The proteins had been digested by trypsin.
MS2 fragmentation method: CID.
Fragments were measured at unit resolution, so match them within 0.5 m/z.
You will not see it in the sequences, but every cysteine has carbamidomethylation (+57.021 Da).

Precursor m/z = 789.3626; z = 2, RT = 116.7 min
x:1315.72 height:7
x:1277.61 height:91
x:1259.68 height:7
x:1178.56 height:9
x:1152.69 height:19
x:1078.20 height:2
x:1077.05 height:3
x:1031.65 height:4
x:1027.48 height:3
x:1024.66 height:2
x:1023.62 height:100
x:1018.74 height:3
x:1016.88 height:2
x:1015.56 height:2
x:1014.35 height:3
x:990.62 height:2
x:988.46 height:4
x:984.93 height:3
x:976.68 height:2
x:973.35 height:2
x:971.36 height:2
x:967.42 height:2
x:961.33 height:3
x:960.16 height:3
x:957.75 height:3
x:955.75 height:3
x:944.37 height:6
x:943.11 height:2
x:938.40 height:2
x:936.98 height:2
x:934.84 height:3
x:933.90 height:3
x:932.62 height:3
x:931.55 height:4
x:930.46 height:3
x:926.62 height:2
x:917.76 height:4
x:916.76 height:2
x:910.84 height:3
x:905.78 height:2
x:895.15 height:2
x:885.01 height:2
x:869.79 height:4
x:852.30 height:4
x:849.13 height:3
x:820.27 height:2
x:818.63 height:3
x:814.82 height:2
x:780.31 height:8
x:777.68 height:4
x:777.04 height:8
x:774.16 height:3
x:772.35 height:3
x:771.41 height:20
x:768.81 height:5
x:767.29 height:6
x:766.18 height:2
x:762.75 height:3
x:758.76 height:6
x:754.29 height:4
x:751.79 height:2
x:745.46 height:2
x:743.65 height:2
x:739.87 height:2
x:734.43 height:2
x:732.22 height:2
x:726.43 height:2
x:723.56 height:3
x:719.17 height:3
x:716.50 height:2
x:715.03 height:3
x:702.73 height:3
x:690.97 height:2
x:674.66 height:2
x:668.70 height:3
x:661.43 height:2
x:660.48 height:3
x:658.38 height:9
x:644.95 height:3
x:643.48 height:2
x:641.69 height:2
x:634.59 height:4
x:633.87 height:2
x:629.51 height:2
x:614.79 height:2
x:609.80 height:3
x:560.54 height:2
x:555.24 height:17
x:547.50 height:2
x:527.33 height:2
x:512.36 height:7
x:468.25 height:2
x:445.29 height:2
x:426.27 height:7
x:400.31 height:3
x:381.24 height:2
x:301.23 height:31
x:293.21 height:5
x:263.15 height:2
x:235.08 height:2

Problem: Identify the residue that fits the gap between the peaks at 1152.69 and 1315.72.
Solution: A gap of 163.03 fits tyrosine (Y), residue mass 163.06.

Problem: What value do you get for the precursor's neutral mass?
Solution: Neutral mass: 1576.711 Da; formula: (m/z − 1.00728) × 2.

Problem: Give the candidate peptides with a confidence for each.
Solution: DFYEPYESFVPGK
Confidence: 99%

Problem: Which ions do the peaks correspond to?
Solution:
| m/z | ion |
|---|---|
| 301.23 | y3 |
| 400.31 | y4 |
| 547.50 | y5 |
| 926.62 | y8 |
| 1023.62 | y9 |
| 1152.69 | y10 |
| 1315.72 | y11 |
| 658.38 | y11 2+ |
| 263.15 | b2 |
| 426.27 | b3 |
| 555.24 | b4 |
| 944.37 | b7 |
| 1178.56 | b9 |
| 1277.61 | b10 |
| 745.46 | y7-H2O |
| 1259.68 | b10-H2O |
| 527.33 | a4 |
| 780.31 | prec-H2O 2+ |
| 1024.66 | y9 iso1 |

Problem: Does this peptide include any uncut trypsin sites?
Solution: None were missed.

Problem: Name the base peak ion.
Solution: mz=1023.62; ion=y9; description=the last 9 residues (PYESFVPGK), charge 1+

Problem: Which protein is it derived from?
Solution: Uncharacterized protein (NWMN_0191, A0A0H3K6H8), residues 502 to 514.